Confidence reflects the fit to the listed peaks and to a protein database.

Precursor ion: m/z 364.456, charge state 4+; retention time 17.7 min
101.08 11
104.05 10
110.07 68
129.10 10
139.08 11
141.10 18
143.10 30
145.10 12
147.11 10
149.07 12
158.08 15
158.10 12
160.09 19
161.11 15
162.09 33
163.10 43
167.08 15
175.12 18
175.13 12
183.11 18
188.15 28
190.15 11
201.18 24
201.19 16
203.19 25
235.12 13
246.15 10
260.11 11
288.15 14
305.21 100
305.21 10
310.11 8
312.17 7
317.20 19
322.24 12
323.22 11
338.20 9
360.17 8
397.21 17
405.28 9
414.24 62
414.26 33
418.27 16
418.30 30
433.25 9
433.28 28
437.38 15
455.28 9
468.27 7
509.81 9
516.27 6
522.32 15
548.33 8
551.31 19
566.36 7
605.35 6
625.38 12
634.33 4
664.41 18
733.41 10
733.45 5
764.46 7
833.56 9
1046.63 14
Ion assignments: 104.05 immonium M | 110.07 immonium H | 246.15 y2 | 305.21 cleaved tag | 317.20 y3 | 397.21 y4-NH3 | 405.28 a1 | 414.24 y4 | 433.28 b1 | 551.31 y5 | 605.35 b8^2
Best candidate: (itraq8)-QMQVLHPAAR
Posterior probability: 95%
Molecular formula: C56[13C]7H107N20[15N]O16S
Calculated mass: 1453.8131 Da
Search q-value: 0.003
From protein: T-complex protein 1 subunit delta (CCT4, A0ABI7VRY6)
Residues: 169-178
Species: Felis catus

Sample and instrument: The specimen is from Felis catus. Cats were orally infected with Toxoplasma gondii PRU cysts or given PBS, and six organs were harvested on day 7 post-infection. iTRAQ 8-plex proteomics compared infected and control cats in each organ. Sample details: time: 7 days post-infection. The enzyme used for digestion was trypsin. The spectra were recorded on TripleTOF 5600.